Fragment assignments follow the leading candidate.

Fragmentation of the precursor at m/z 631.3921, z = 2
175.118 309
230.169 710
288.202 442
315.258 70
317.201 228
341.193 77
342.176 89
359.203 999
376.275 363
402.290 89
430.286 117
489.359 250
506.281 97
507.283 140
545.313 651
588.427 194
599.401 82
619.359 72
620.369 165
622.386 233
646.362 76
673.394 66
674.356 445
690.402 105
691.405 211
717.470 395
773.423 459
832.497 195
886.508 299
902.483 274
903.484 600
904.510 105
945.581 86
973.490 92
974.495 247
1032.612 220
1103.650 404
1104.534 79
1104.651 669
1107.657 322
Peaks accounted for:
- 230.17: whole tag
- 317.20: b1
- 376.28: y1
- 402.29: a2
- 430.29: b2
- 489.36: y2
- 545.31: b3
- 588.43: y3
- 622.39: precursor-H2O^2
- 646.36: a4
- 674.36: b4
- 717.47: y4
- 773.42: b5
- 832.50: y5
- 886.51: b6
- 945.58: y6
Potential peptides:
1) (tmt)-SLDEVIK(tmt) [0.99]
Mods: a TMT 6/10/11-plex tag on the N-terminus and a TMT 6/10/11-plex tag on K7
Calculated monoisotopic mass: 1260.7695 Da
Matched intensity: 45%
Bonds covered: 6 of 6
Protein match: Aldehyde dehydrogenase domain-containing protein (ALDH1A1, A0ABI7Y9T4)
Protein positions: 413-419
Residues whose order the peaks leave open: none

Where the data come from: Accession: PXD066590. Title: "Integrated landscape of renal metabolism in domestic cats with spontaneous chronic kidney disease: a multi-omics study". The origin of the sample is Felis catus. Sample details: material: kidney cortex. Proteolysis was carried out with trypsin. Recorded on Orbitrap Fusion Lumos.